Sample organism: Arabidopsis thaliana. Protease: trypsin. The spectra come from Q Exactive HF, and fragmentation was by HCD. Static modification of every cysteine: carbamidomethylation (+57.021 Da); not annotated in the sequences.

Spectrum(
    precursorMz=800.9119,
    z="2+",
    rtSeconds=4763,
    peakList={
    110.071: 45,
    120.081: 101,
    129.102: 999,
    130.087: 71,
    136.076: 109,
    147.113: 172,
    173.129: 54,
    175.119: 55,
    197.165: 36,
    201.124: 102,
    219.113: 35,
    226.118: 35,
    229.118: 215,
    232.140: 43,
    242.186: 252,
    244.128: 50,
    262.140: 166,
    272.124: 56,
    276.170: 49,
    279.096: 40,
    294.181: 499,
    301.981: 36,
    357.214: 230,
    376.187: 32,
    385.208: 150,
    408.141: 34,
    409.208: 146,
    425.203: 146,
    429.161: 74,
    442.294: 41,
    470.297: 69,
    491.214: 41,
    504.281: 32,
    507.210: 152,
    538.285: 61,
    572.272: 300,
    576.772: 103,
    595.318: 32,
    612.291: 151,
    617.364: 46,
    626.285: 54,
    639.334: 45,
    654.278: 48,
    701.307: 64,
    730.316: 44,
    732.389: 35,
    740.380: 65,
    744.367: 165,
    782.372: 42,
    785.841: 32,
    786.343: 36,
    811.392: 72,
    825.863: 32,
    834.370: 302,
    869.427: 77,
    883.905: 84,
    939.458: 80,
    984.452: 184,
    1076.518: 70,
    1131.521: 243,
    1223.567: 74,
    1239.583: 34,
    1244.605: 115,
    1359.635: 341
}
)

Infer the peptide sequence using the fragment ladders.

Precursor m/z 800.9119, charge 2+, neutral mass 1599.809 Da.

y ions, from the C-terminus, starting at water plus a proton (19.018):
y1 147.113: +128.095 = K
y2 262.140: +115.027 = D
y3 425.203: +163.063 = Y
y4 538.285: +113.082 = L/I
y5 639.334: +101.049 = T
y6 740.380: +101.046 = T
y7 869.427: +129.047 = E
y8 984.452: +115.025 = D
y9 1131.521: +147.069 = F
y10 1244.605: +113.084 = L/I
y11 1359.635: +115.030 = D
Delta (MH+ - last y): 241.18 = possibly K + L/I

Reading from the N-terminal end, the b series starts at a proton (1.007):
b2 242.186: +241.179 = possibly K + L/I
b3 357.214: +115.028 = D
b4 470.297: +113.083 = L/I
b5 617.364: +147.067 = F
b6 732.389: +115.025 = D

Putting the steps together: [241.179]DLFDETTLYDK. This is not a full sequence. I and L are not distinguished.

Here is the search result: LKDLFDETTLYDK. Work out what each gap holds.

241.179: LK, 241.179 by calculation
The whole peptide comes to 1599.803 Da, against 1599.809 measured.

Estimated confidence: 0.99
Ion assignments: y1 (147.113), y2 (262.140), y3 (425.203), y4 (538.285), y5 (639.334), y6 (740.380), y7 (869.427), y8 (984.452), y9 (1131.521), y10 (1244.605), y11 (1359.635), y12 2+ (744.367), b2 (242.186), b3 (357.214), b4 (470.297), b5 (617.364), b6 (732.389), y1-H2O (129.102), y1-NH3 (130.087), y2-H2O (244.128), int(DLF) (376.187), int(DLFD) (491.214), int(KDLF) (504.281), immonium F (120.081), immonium Y (136.076)
Probably mixed in: SLM(+15.99)ASHSPPLDALVVPSEDYHQSEYVSAR [z=4] - y1 (175.119), b2 (201.124), y5 (595.318), b7 (730.316), y7 (811.392), y8 (939.458), y9 (1076.518), b12 (1223.567), y10 (1239.583)